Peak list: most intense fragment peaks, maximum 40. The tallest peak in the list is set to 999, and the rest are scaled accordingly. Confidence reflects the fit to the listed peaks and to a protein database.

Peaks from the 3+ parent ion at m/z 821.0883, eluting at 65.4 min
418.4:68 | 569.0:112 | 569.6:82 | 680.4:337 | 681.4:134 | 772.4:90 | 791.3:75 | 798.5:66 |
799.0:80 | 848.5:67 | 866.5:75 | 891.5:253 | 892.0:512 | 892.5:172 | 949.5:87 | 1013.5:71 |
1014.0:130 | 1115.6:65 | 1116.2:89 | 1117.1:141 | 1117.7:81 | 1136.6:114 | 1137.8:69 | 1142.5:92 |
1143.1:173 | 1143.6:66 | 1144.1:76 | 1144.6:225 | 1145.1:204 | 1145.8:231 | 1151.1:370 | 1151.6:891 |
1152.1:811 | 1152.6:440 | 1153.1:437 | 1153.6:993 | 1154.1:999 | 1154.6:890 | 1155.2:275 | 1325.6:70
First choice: [TMTpro]-MEDSVGC[Carbamidomethyl]LETAEEVK[TMTpro]R, probability 0.90
Modified residues: a TMTpro tag on the N-terminus, carbamidomethylation on C7 and a TMTpro tag on K15
Molecular formula: C90[13C]14H175N23[15N]4O36S2
Calculated mass: 2460.2486 Da
Precursor mass error: -2.2 ppm
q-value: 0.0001
Taxon: Homo sapiens
Order not shown by the fragments: E2-D3, S4-V5, G6-E9, T10-E12, E13-R16
Identified fragments:
418.4:68 y4++ | 569.0:112 y7++ | 569.6:82 n/a | 680.4:337 b3 | 681.4:134 b3 M+1 | 772.4:90 n/a | 791.3:75 n/a | 798.5:66 y11++ |
799.0:80 n/a | 848.5:67 n/a | 866.5:75 b5 | 891.5:253 y13++ | 892.0:512 n/a | 892.5:172 n/a | 949.5:87 n/a | 1013.5:71 y15++ |
1014.0:130 n/a | 1115.6:65 n/a | 1116.2:89 n/a | 1117.1:141 n/a | 1117.7:81 n/a | 1136.6:114 y7 | 1137.8:69 y7 M+1 | 1142.5:92 n/a |
1143.1:173 n/a | 1143.6:66 n/a | 1144.1:76 n/a | 1144.6:225 n/a | 1145.1:204 n/a | 1145.8:231 n/a | 1151.1:370 n/a | 1151.6:891 n/a |
1152.1:811 n/a | 1152.6:440 n/a | 1153.1:437 n/a | 1153.6:993 n/a | 1154.1:999 n/a | 1154.6:890 n/a | 1155.2:275 n/a | 1325.6:70 b9

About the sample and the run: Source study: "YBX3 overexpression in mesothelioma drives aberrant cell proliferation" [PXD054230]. Species of origin: Homo sapiens. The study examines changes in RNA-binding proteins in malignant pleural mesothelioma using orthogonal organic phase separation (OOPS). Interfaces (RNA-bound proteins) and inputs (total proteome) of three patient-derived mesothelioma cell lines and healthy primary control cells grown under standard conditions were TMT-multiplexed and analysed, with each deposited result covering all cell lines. Sample conditions: material: cultured cells; mixed conditions: mesothelioma patient-derived cell lines 7T, 8T, 13T and healthy primary control cells. The digest was prepared with trypsin. Fragmentation: CID; instrument: Orbitrap Fusion Lumos. Expect fragment mass errors of up to 0.5 m/z.